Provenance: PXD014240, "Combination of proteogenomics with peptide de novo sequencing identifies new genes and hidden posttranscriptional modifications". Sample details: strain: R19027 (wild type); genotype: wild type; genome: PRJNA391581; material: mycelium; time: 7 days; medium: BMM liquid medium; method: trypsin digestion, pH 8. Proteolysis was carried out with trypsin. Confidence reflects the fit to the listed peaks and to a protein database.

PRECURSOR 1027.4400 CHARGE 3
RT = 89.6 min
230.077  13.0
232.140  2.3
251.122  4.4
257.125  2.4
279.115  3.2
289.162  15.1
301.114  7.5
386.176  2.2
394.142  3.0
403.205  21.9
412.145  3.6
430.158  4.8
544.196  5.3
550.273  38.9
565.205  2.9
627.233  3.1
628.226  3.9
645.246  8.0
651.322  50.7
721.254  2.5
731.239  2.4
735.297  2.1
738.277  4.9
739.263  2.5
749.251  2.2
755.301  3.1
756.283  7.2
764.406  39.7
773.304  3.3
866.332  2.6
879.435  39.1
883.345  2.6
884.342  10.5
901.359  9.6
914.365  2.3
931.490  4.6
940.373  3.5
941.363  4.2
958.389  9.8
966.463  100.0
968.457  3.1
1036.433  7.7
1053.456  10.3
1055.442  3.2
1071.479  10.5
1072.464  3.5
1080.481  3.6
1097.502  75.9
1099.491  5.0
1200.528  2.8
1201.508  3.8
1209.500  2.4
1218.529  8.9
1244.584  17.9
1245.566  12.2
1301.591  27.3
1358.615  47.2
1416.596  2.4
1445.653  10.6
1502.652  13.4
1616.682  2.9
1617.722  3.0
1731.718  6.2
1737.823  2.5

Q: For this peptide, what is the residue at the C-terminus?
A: Arginine, R.

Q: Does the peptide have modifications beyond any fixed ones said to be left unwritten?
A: No modifications to list.

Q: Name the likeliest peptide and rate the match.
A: DGGAENTQQGIFMDNGSGGFMSDLTFNGGR - 99%

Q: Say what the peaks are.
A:
- b3, 230.08
- y2, 232.14
- int FM-CO, 251.12
- int QQ, 257.13
- int FM, 279.12
- y3, 289.16
- b4, 301.11
- y4-NH3, 386.18
- int FMD, 394.14
- y4, 403.21
- b5-H2O, 412.15
- b5, 430.16
- b6, 544.20
- y5, 550.27
- b7-H2O, 627.23
- b7-NH3, 628.23
- b7, 645.25
- y6, 651.32
- b8-H2O, 755.30
- b8-NH3, 756.28
- y7, 764.41
- b8, 773.30
- y8, 879.44
- b9-H2O, 883.35
- b9-NH3, 884.34
- b9, 901.36
- b10-H2O, 940.37
- b10-NH3, 941.36
- b10, 958.39
- y9, 966.46
- b11-H2O, 1053.46
- b11, 1071.48
- y10-NH3, 1080.48
- y10, 1097.50
- b12-H2O, 1200.53
- b12-NH3, 1201.51
- b12, 1218.53
- y11, 1244.58
- y12, 1301.59
- y13, 1358.62
- y14, 1445.65
- y15, 1502.65
- y17, 1731.72

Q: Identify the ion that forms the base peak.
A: m/z 966.463 represents y9, namely the last 9 residues (SDLTFNGGR), charge 1+.

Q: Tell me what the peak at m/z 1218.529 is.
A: The identity of the m/z 1218.529 peak is b12: the first 12 residues (DGGAENTQQGIF), charge 1+.